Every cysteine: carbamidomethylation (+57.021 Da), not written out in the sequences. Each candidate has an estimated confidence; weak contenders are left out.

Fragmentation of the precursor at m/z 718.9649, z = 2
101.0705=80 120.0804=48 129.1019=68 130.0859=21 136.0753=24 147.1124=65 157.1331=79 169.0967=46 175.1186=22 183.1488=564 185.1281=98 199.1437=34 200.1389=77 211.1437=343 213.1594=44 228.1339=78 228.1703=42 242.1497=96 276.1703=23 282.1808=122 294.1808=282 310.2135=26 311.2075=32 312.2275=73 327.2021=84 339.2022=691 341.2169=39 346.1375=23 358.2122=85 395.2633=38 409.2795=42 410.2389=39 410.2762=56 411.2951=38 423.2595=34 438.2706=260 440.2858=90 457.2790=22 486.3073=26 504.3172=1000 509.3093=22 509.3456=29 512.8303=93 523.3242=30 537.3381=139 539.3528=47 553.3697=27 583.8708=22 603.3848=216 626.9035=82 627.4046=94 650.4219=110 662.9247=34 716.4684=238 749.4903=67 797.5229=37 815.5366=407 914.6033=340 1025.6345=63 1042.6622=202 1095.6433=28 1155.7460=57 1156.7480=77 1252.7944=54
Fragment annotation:
* 101.07 = immonium Q
* 120.08 = immonium F
* 129.10 = y(1)-H2O
* 130.09 = y(1)-NH3
* 147.11 = y(1)
* 157.13 = a(2)
* 169.10 = internal-AP
* 183.15 = internal-PL-CO
* 185.13 = b(2)
* 199.14 = internal-VV
* 200.14 = internal-QV-CO
* 211.14 = internal-PL
* 213.16 = internal-VI
* 228.13 = internal-QV
* 242.15 = internal-LQ
* 276.17 = y(2)-H2O
* 282.18 = b(3)
* 294.18 = y(2)
* 310.21 = internal-IVP
* 312.23 = internal-VVI
* 327.20 = internal-QVV
* 339.20 = internal-PLQ
* 341.22 = internal-LQV
* 358.21 = internal-PIF
* 395.26 = b(4)
* 409.28 = internal-VIVP
* 410.24 = internal-APLQ
* 411.30 = internal-VVIV
* 438.27 = internal-PLQV
* 440.29 = internal-LQVV
* 457.28 = internal-VPIF
* 486.31 = y(4)-H2O
* 504.32 = y(4)
* 523.32 = b(5)
* 537.34 = internal-PLQVV
* 603.38 = y(5)
* 626.90 = y(11)^2
* 627.40 = y(11)^2 iso1
* 650.42 = internal-PLQVVI
* 716.47 = y(6)
* 815.54 = y(7)
* 914.60 = y(8)
* 1025.63 = y(9)-NH3
* 1042.66 = y(9)
* 1155.75 = y(10)
* 1156.75 = y(10) iso1
* 1252.79 = y(11)
Assignment: IAPLQVVIVPIFK
P(correct): 99%
Modifications: none
Formula: C72H121N15O15
Intensity explained: 91%
Backbone bonds with an ion: 10 of 12
Taxon: Prevotella intermedia
Observed mass: 1435.915 Da
Stretches of unproven order: I1-A2, P10-I11

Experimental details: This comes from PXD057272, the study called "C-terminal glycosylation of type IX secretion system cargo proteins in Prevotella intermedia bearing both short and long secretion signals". Origin (species): Prevotella intermedia ATCC 25611 = DSM 20706. Conditions of this sample: strain: ATCC 25611; medium: brain-heart infusion and tryptic soy broth with hemin, vitamin K and cysteine; time: 24 h growth. Proteolysis: trypsin. The instrument in this experiment was Orbitrap Fusion Lumos.